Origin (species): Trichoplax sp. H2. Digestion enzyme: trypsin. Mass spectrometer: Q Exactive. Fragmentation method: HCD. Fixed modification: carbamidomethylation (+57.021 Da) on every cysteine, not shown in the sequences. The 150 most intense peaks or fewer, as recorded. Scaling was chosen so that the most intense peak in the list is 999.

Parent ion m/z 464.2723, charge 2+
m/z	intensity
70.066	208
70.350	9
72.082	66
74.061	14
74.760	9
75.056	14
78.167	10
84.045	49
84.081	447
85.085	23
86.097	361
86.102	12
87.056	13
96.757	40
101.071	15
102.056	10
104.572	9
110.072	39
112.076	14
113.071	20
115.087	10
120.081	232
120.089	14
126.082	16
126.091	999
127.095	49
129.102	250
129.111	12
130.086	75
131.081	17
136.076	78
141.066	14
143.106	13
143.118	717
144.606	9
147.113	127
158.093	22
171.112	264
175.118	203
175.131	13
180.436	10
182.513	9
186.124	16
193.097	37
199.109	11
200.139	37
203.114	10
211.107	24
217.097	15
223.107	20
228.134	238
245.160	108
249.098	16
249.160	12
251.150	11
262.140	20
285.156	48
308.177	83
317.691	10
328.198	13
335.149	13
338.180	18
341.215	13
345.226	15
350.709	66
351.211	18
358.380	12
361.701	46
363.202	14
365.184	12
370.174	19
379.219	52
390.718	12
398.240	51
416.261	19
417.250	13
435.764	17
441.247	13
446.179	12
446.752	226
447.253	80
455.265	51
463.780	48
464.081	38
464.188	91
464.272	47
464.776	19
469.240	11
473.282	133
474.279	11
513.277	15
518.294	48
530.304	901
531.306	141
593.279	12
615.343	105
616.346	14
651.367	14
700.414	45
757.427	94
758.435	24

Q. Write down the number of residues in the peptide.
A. Residue count: 8.

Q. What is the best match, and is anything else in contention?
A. LNINGIQR
Confidence in the match: 0.95

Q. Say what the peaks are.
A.
ion	m/z
immonium Q-NH3	84.05
immonium L/I	86.10
immonium N	87.06
immonium Q	101.07
y1-NH3+	158.09
y1+	175.12
a2+	200.14
b2-NH3+	211.11
b2+	228.13
b3+	341.22
y6++	350.71
y6++ isotope	351.21
y3+	416.26
b4+	455.27
p++	464.27
p++ isotope	464.78
y4+	473.28
y6+	700.41

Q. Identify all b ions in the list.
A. b2, b3 and b4.

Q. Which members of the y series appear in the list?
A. y1, y3, y4 and y6.

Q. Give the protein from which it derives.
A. Calpain catalytic domain-containing protein (TRIADDRAFT_37459, B3RQK1, Trichoplax adhaerens), residues 335 to 342.

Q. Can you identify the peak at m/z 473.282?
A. For m/z 473.282, the assignment is y4+: the last 4 residues (GIQR), charge 1+.